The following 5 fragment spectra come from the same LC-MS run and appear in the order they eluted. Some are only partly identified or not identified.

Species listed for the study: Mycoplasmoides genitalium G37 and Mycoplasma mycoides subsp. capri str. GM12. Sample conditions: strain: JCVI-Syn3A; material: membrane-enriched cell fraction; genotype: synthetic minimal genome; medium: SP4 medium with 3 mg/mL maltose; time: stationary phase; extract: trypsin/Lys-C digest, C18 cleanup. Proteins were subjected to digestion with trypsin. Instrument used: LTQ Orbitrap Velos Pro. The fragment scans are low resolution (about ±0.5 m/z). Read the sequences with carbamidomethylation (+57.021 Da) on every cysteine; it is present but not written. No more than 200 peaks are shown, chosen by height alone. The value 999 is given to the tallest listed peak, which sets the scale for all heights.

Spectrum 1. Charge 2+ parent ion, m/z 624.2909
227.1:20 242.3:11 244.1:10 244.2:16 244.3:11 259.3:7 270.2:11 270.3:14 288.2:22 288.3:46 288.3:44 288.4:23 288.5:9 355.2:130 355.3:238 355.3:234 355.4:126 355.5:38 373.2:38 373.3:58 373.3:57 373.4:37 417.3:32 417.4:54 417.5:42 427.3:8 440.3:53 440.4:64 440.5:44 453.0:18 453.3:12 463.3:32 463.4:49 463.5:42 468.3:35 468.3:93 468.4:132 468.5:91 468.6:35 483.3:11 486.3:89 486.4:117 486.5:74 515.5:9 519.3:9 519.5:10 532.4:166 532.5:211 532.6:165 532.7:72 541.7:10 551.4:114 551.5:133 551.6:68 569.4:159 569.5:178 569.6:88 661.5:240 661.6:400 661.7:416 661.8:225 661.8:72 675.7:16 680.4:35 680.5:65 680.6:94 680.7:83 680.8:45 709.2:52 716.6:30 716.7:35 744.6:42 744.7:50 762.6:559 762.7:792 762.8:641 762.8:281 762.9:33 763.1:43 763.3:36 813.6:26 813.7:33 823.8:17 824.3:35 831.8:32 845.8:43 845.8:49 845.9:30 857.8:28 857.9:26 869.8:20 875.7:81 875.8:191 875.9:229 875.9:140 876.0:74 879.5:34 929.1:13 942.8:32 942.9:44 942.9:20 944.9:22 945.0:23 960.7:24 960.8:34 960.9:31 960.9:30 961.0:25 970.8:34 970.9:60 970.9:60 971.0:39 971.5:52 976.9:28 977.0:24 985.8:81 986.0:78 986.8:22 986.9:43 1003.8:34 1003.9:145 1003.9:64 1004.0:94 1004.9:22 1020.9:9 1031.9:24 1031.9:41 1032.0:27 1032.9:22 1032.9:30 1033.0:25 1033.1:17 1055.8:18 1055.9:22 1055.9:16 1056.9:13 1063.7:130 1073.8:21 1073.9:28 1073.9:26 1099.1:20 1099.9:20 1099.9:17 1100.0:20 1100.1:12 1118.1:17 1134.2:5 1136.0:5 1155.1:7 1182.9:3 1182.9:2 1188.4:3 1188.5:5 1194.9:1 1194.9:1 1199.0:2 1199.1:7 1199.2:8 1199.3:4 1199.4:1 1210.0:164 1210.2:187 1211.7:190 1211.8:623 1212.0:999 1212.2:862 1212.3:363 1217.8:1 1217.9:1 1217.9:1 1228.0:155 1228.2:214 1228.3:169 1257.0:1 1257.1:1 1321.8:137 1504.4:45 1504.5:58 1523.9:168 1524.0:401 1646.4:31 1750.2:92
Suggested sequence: EDQLTEDELR (prob. 0.90)
Cleavage: one end was not made by the enzyme
Explained peaks: y2 = 288.4, b3-H2O = 355.3, b3 = 373.3, y3 = 417.4, b4-H2O = 468.4, b4 = 486.4, y4 = 532.5, b5-H2O = 569.5, y5 = 661.7, b6 = 716.7, y6-H2O = 744.7, y6 = 762.7, b7-H2O = 813.7, b7 = 831.8, y7-H2O = 857.8, y7 = 875.9, b8-H2O = 942.8, b8 = 960.8, y8-H2O = 985.8, y8 = 1003.9, b9-H2O = 1055.9, b9 = 1073.9

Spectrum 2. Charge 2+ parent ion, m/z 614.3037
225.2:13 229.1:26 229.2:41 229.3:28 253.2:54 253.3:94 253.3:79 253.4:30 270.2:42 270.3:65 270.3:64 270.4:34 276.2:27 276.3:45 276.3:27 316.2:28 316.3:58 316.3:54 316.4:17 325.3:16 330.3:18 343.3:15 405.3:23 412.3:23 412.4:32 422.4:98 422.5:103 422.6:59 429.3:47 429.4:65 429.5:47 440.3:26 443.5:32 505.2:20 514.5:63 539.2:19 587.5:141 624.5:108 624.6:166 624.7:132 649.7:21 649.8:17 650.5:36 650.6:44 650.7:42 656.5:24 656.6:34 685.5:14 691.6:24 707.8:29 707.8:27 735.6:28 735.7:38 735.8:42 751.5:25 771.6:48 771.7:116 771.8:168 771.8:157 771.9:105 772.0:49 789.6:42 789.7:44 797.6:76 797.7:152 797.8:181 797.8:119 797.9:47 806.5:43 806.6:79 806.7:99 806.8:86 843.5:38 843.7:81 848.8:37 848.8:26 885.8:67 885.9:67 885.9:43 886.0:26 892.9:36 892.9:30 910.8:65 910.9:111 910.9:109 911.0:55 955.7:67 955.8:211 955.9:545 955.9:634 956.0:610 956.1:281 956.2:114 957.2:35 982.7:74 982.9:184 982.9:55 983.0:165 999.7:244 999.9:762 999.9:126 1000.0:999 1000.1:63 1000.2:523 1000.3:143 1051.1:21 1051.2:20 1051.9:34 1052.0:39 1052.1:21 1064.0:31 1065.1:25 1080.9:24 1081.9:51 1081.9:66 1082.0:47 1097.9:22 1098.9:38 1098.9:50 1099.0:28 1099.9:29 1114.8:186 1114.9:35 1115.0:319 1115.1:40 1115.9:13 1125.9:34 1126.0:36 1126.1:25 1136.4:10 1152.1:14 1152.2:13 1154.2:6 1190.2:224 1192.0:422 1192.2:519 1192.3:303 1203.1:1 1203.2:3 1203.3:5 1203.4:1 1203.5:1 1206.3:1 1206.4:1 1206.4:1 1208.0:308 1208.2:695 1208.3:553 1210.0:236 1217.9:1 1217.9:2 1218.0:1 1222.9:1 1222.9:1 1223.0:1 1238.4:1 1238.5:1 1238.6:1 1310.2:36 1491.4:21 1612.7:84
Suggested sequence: LDNNFSDFKK (prob. 0.65) or another sequence or form (prob. 0.35)
Explained peaks: y3 = 422.5, a4 = 429.4, b4-NH3 = 440.3, b5-NH3 = 587.5, y5 = 624.6, b6 = 691.6, y6 = 771.8, b7-NH3 = 789.7, b7 = 806.7, y7 = 885.9, y8-NH3 = 982.9, y8 = 999.9, b9 = 1081.9, y9 = 1114.8

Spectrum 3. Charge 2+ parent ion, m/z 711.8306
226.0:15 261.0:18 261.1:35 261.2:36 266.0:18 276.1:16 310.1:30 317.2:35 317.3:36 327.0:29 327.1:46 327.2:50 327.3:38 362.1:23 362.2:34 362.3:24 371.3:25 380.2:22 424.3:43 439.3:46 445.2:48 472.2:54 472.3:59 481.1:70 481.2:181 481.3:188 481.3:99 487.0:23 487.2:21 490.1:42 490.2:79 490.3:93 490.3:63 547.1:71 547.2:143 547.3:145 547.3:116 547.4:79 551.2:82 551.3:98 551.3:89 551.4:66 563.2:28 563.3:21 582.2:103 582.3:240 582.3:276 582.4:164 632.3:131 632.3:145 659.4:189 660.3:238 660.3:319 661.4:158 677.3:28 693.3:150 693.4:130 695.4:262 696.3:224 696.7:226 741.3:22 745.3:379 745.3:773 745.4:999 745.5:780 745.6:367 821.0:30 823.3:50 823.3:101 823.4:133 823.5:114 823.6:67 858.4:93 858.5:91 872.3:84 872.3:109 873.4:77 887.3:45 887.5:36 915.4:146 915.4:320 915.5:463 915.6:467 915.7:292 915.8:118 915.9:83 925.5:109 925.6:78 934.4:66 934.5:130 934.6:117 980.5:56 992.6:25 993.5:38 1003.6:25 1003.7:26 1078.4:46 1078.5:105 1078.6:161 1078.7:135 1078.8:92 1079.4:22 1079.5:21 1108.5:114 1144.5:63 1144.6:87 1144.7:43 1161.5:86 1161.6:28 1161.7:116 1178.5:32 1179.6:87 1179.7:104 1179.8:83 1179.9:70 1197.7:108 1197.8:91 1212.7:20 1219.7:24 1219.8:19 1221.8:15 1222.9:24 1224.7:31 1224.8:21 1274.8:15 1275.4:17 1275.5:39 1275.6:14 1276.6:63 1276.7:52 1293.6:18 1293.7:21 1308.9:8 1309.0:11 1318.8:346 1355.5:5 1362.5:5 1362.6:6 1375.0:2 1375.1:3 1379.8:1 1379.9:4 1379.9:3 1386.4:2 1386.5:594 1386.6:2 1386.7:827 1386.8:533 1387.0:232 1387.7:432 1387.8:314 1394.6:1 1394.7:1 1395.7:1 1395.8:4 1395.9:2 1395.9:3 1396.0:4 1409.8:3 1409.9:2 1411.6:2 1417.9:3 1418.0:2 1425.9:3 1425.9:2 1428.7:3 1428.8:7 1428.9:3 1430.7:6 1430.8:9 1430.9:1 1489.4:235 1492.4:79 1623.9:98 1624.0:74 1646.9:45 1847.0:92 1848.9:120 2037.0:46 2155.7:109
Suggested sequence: ENTYGIYTGYNK (prob. 0.90)
Cleavage: one end was not made by the enzyme
Explained peaks: y2 = 261.2, a3 = 317.3, b3-H2O = 327.2, y3 = 424.3, y4 = 481.3, b4-H2O = 490.3, b5-H2O = 547.3, y5 = 582.3, b6-H2O = 660.3, y6 = 745.4, b7-H2O = 823.4, y7 = 858.4, y8 = 915.6, b8-NH3 = 925.5, y9 = 1078.6, b10-H2O = 1144.6, y10-H2O = 1161.7, y10 = 1179.7, y11-H2O = 1275.5, y11 = 1293.7

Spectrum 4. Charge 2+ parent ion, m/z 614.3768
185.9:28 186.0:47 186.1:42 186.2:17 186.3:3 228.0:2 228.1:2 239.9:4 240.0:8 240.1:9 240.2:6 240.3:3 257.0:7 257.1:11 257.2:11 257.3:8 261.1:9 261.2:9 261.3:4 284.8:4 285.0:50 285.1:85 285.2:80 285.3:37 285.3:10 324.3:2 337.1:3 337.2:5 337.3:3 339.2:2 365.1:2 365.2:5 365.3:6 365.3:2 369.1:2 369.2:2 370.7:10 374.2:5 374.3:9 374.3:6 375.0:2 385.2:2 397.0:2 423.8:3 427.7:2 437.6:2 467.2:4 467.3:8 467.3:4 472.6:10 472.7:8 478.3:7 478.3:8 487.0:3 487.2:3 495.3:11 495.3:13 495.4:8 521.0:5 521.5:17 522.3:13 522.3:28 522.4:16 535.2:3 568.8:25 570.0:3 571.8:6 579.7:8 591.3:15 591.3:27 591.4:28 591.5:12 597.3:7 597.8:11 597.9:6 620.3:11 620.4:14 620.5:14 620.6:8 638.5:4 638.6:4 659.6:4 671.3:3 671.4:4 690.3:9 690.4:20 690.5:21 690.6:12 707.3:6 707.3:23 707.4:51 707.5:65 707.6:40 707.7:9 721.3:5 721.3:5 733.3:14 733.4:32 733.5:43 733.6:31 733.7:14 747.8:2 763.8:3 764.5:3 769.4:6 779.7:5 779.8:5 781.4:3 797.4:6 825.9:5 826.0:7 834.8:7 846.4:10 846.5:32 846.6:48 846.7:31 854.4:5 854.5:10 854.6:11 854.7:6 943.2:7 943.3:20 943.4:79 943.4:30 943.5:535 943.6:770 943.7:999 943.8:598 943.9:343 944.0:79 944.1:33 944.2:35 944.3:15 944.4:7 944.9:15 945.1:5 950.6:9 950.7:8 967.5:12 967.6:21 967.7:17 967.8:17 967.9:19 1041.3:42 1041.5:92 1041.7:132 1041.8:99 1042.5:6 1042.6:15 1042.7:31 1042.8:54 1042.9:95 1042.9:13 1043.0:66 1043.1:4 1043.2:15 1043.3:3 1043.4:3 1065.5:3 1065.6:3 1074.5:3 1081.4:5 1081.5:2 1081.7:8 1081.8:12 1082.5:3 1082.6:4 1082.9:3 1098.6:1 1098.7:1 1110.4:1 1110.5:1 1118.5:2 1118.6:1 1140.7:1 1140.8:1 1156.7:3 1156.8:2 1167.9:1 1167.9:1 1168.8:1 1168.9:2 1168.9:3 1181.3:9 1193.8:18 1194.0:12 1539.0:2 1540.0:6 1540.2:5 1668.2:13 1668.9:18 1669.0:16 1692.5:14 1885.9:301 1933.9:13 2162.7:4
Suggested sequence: ANVPIIVFINK (prob. 0.90)
Cleavage: one end was not made by the enzyme
Explained peaks: b2 = 186.0, b3 = 285.1, b6-NH3 = 591.4, b7-NH3 = 690.5, b7 = 707.5, y6 = 733.5, y7 = 846.6, y8 = 943.7, b9 = 967.6, y9 = 1042.9

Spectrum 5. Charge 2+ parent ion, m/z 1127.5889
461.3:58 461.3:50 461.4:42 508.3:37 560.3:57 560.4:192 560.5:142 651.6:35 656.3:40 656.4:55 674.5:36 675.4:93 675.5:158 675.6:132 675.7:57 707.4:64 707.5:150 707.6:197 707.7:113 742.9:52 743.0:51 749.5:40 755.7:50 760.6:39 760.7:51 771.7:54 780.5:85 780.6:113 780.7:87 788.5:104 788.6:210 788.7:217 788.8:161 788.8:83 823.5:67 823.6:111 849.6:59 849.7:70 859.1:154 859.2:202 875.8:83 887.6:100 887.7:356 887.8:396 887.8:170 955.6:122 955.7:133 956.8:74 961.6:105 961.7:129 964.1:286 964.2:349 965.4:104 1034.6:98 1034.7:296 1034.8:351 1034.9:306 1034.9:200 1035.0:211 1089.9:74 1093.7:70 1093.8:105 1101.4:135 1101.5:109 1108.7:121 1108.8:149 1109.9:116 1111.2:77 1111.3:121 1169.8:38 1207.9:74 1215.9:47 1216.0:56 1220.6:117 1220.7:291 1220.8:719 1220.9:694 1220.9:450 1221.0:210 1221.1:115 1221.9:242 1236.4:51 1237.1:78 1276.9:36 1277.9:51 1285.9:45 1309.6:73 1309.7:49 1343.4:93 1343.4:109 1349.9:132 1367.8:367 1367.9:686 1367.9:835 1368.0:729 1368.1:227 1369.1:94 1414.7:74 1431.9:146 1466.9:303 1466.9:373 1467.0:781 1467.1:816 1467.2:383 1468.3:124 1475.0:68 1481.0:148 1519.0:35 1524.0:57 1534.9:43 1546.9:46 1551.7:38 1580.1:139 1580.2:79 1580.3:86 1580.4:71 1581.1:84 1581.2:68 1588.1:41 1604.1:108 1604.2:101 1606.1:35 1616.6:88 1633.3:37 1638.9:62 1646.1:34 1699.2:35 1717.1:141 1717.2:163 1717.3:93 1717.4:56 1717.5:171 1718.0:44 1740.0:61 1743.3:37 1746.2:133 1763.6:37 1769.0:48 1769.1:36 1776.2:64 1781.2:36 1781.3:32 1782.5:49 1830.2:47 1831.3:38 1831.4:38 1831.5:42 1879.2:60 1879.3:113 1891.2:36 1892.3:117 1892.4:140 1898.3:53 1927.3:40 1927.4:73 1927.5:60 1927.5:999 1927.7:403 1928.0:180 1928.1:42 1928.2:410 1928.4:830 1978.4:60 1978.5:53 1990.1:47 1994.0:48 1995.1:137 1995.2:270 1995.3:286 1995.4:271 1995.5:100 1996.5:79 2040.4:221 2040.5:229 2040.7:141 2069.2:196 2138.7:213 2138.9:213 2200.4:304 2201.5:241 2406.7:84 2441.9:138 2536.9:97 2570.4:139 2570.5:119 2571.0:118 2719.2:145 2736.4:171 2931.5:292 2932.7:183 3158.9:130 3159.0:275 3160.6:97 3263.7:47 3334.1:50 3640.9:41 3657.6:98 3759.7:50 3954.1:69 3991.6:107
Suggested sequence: DVIPLHIVFPNNDEYLDIK (prob. 0.90)
Cleavage: one end was not made by the enzyme
Explained peaks: y5 = 651.6, b6 = 675.5, a7 = 760.7, b7-NH3 = 771.7, y6 = 780.6, b7 = 788.7, y14++ = 859.2, b8 = 887.8, y16++ = 964.2, b9 = 1034.8, y10 = 1220.8, y11-H2O = 1349.9, y11 = 1367.9, y12 = 1467.1, b13 = 1475.0, y13 = 1580.1, b14 = 1604.1, y14-H2O = 1699.2, y14 = 1717.2, y15 = 1830.2, y15 isotope = 1831.3, y16 = 1927.4, b17-NH3 = 1978.4, b17 = 1995.3, y17 = 2040.5